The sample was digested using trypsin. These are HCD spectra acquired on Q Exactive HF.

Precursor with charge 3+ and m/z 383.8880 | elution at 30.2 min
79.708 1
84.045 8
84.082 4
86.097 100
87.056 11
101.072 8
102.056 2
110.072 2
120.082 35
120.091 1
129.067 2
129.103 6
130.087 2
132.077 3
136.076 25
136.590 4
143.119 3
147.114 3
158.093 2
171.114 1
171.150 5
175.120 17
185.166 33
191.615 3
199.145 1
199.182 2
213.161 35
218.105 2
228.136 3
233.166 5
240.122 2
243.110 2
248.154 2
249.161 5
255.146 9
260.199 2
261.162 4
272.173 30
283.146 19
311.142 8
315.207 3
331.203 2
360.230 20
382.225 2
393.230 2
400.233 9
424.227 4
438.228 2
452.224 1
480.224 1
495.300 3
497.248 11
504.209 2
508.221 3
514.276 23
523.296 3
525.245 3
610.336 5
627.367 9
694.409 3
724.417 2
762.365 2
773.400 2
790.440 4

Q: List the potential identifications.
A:
1. VIFYINQPR 99%

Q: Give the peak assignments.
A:
  84.045 Imm-Q-NH3
  86.097 Imm-L/I
  87.056 Imm-N
  101.072 Imm-Q
  120.082 Imm-F
  136.076 Imm-Y
  136.590 y2++
  158.093 y1-NH3
  175.120 y1
  185.166 a2
  213.161 b2
  228.136 internal IN
  233.166 internal IF-CO
  243.110 internal NQ
  255.146 y2-NH3
  261.162 internal IF
  272.173 y2
  283.146 internal FY-CO
  311.142 internal FY
  360.230 b3
  400.233 y3
  424.227 internal IFY
  495.300 a4
  497.248 y4-NH3
  514.276 y4
  523.296 b4
  610.336 y5-NH3
  627.367 y5
  773.400 y6-NH3